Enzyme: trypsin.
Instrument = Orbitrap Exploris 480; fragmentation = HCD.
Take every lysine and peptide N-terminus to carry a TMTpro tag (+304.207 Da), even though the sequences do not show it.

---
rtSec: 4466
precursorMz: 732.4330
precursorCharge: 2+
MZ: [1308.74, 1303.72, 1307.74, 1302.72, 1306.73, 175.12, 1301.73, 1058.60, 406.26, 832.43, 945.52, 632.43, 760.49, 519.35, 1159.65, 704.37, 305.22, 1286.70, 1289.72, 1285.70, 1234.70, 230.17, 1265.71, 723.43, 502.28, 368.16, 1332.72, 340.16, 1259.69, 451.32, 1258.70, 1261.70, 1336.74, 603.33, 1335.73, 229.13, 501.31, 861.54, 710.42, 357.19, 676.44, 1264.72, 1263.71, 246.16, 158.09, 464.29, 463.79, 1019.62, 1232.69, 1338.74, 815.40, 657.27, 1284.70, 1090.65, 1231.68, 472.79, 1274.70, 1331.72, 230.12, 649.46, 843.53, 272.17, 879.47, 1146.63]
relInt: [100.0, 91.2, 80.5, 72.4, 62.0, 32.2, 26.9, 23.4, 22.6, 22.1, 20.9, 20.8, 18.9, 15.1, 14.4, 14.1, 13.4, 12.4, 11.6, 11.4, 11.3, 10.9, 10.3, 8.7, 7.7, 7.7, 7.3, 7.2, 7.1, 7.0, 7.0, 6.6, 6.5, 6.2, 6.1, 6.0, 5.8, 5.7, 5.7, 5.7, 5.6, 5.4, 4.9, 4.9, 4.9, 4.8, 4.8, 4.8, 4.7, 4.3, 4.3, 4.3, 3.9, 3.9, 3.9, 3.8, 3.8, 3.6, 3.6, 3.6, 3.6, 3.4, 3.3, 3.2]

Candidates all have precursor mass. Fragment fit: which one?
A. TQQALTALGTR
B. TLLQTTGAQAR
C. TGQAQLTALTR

Option: B; peptide: TLLQTTGAQAR.

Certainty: 99%
Fragment annotation: 158.09 (y1-NH3), 175.12 (y1), 229.13 (y2-NH3), 230.12 (internal TGA), 246.16 (y2), 305.22 (intact tag), 357.19 (y3-NH3), 406.26 (b1), 502.28 (y5), 519.35 (b2), 603.33 (y6), 632.43 (b3), 704.37 (y7), 723.43 (parent-H2O++), 760.49 (b4), 815.40 (y8-NH3), 832.43 (y8), 843.53 (b5-H2O), 861.54 (b5), 945.52 (y9), 1019.62 (b7), 1058.60 (y10), 1090.65 (b8)